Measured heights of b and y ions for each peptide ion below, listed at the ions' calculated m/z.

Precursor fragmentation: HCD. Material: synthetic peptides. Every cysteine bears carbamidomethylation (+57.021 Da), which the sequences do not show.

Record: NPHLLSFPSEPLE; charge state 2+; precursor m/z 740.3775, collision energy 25
1. [148.060,40] y1
2. [261.145,70] y2
3. [349.162,10] b3
4. [358.197,1000] y3
5. [453.745,10] b8++
6. [462.246,30] b4
7. [487.240,30] y4
8. [561.783,40] b10++
9. [575.330,80] b5
10. [610.309,120] b11++
11. [662.362,60] b6
12. [666.851,50] b12++
13. [671.325,250] y6
14. [809.430,200] b7
15. [818.393,40] y7
16. [905.425,20] y8
17. [906.483,20] b8
18. [993.515,30] b9
19. [1122.558,500] b10
20. [1332.695,10] b12

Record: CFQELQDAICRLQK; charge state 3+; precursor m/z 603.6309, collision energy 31
1. [147.113,286] y1
2. [275.171,82] y2
3. [308.106,357] b2
4. [352.697,31] y5++
5. [409.239,41] y6++
6. [436.165,194] b3
7. [444.758,194] y7++
8. [502.271,122] y8++
9. [544.357,51] y4
10. [565.208,173] b4
11. [566.301,275] y9++
12. [622.843,459] y10++
13. [687.364,735] y11++
14. [704.387,398] y5
15. [751.393,1000] y12++
16. [817.471,275] y6
17. [824.927,326] y13++
18. [888.508,214] y7
19. [921.377,41] b7
20. [1003.535,347] y8
21. [1131.594,102] y9
22. [1244.678,41] y10

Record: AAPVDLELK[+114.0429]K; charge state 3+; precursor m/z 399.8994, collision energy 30
1. [143.081,810] b2
2. [147.113,410] y1
3. [240.134,30] b3
4. [251.671,30] y3++
5. [339.203,20] b4
6. [372.734,30] y5++
7. [389.251,840] y2
8. [454.230,30] b5
9. [479.782,20] y7++
10. [502.335,680] y3
11. [526.293,90] b9++
12. [528.308,330] y8++
13. [563.827,20] y9++
14. [631.377,390] y4
15. [744.461,320] y5
16. [859.488,1000] y6
17. [958.557,360] y7

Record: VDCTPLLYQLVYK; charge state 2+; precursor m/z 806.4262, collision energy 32
1. [147.113,60] y1
2. [215.103,270] b2
3. [310.176,170] y2
4. [375.133,210] b3
5. [409.245,80] y3
6. [476.181,50] b4
7. [522.329,110] y4
8. [568.839,170] y9++
9. [619.363,10] y10++
10. [650.387,110] y5
11. [813.451,320] y6
12. [926.535,240] y7
13. [1039.619,100] y8
14. [1136.671,1000] y9
15. [1237.719,140] y10
16. [1397.750,10] y11

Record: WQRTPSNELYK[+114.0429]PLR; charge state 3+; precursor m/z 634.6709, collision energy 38
1. [175.119,380] y1
2. [288.203,50] y2
3. [385.256,830] y3
4. [395.732,60] y5++
5. [435.714,50] b7++
6. [471.246,60] b3
7. [500.236,110] b8++
8. [572.294,50] b4
9. [627.394,510] y4
10. [756.379,100] b6
11. [790.457,1000] y5
12. [794.434,80] y12++
13. [858.463,110] y13++
14. [870.422,210] b7
15. [903.541,280] y6
16. [999.464,400] b8
17. [1032.584,100] y7
18. [1112.548,100] b9
19. [1275.612,40] b10

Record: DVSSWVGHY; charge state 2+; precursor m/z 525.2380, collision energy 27
1. [182.081,20] y1
2. [215.103,390] b2
3. [302.135,70] b3
4. [319.140,60] y2
5. [331.158,30] y5++
6. [376.162,170] y3
7. [418.190,40] y7++
8. [475.230,160] y4
9. [575.246,10] b5
10. [661.309,180] y5
11. [748.341,190] y6
12. [835.373,1000] y7

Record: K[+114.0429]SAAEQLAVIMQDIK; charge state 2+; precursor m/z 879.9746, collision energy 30
1. [147.113,300] y1
2. [260.197,420] y2
3. [330.177,430] b2
4. [375.224,220] y3
5. [401.214,620] b3
6. [472.251,440] b4
7. [503.282,340] y4
8. [601.294,520] b5
9. [634.323,1000] y5
10. [729.353,260] b6
11. [747.407,980] y6
12. [842.437,390] b7
13. [846.475,550] y7
14. [913.474,250] b8
15. [917.512,880] y8
16. [1012.542,460] b9
17. [1030.597,590] y9
18. [1125.626,450] b10
19. [1158.655,560] y10
20. [1287.698,540] y11
21. [1358.735,520] y12
22. [1429.772,530] y13
23. [1516.804,370] y14

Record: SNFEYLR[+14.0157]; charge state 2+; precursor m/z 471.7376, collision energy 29
1. [189.135,200] y1
2. [202.082,510] b2
3. [302.219,160] y2
4. [349.151,60] b3
5. [371.200,40] y5++
6. [465.282,900] y3
7. [594.325,650] y4
8. [741.393,1000] y5
9. [855.436,30] y6

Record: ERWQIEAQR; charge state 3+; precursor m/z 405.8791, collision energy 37
1. [175.119,1000] y1
2. [286.151,530] b2
3. [303.178,180] y2
4. [357.190,60] b5++
5. [374.215,680] y3
6. [472.230,260] b3
7. [503.257,780] y4
8. [600.289,430] b4
9. [616.341,190] y5

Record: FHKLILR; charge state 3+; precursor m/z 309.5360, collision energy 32
1. [175.119,1000] y1
2. [285.135,438] b2
3. [288.203,794] y2
4. [390.266,41] y6++
5. [401.287,384] y3
6. [413.230,55] b3
7. [514.371,534] y4
8. [526.314,41] b4
9. [642.466,384] y5

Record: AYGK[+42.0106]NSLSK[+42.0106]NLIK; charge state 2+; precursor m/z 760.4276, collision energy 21
1. [147.113,260] y1
2. [235.108,110] b2
3. [260.197,180] y2
4. [292.129,20] b3
5. [373.281,80] y3
6. [462.235,360] b4
7. [487.324,210] y4
8. [574.291,20] b10++
9. [576.278,180] b5
10. [614.867,190] y10++
11. [630.833,90] b11++
12. [643.377,1000] y11++
13. [657.429,160] y5
14. [663.310,100] b6
15. [687.375,50] b12++
16. [724.909,200] y12++
17. [744.461,650] y6
18. [776.394,170] b7
19. [857.545,280] y7
20. [863.426,60] b8
21. [944.578,430] y8
22. [1033.531,80] b9
23. [1058.620,790] y9
24. [1147.574,40] b10
25. [1228.726,50] y10
26. [1260.658,140] b11
27. [1285.747,230] y11
28. [1373.742,210] b12

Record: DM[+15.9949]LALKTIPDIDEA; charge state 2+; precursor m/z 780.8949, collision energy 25
1. [219.098,110] y2
2. [447.191,180] b4
3. [557.803,100] y10++
4. [560.275,230] b5
5. [562.235,20] y5
6. [614.336,60] b11++
7. [659.288,1000] y6
8. [671.850,200] b12++
9. [688.370,50] b6
10. [736.371,80] b13++
11. [772.372,70] y7
12. [789.417,130] b7
13. [873.420,20] y8
14. [902.502,890] b8
15. [999.554,20] b9
16. [1001.515,90] y9
17. [1114.581,240] b10
18. [1227.665,220] b11
19. [1342.692,170] b12